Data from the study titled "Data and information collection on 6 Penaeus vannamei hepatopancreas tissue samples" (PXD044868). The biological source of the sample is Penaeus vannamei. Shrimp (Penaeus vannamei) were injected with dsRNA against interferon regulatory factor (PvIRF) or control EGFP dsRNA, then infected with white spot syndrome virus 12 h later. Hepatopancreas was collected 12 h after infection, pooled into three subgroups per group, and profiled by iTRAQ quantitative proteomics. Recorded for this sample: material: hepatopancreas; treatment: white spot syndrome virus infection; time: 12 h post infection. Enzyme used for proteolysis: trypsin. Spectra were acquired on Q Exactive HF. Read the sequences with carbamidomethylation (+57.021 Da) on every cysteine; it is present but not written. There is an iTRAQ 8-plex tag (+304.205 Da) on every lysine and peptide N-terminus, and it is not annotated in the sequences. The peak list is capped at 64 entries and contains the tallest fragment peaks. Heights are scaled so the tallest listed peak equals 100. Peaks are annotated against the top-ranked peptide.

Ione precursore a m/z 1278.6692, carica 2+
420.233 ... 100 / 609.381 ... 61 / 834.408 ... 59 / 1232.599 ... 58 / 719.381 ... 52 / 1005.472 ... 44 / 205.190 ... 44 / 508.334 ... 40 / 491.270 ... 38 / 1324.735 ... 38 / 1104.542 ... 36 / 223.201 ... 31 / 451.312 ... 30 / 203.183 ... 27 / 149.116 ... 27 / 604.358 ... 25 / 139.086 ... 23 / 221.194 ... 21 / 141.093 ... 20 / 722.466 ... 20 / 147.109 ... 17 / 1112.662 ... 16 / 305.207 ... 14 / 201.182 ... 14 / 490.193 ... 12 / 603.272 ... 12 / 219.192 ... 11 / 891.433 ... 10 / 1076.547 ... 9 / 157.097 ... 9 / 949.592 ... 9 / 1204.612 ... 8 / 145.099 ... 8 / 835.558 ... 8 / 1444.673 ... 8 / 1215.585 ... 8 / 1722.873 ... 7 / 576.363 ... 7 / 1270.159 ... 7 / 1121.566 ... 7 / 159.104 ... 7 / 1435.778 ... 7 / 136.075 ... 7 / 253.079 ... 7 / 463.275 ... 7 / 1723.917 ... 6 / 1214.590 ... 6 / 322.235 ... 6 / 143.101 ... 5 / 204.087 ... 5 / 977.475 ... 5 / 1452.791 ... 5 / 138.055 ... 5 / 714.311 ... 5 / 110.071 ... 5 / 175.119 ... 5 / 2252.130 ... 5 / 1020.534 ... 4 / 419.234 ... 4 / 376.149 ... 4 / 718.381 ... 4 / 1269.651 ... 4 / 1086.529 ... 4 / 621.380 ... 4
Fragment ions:
ion	m/z
b1	420.233
y3	609.381
b5	834.408
b9	1232.599
b4	719.381
b7	1005.472
y2	508.334
b2	491.270
y9	1324.735
b8	1104.542
y1	451.312
b3	604.358
y4	722.466
y7	1112.662
int(PDYN)	490.193
int(PDYNL)	603.272
b6	891.433
a8	1076.547
y6	949.592
y5	835.558
b11	1444.673
b9-NH3	1215.585
a3	576.363
precursor-NH3++	1270.159
y10-NH3	1435.778
imm. Y	136.075
a2	463.275
b9-H2O	1214.590
a7	977.475
y10	1452.791
int(PDY)	376.149
y10-NH3++	718.381
precursor-H2O++	1269.651
b8-H2O	1086.529
Peptide: DALDN[+0.9840]GNVQPDYNLITGK
Certainty: 99%
PTMs: deamidation on N5; Precursor error: -3.5 ppm; Explained intensity: 68%; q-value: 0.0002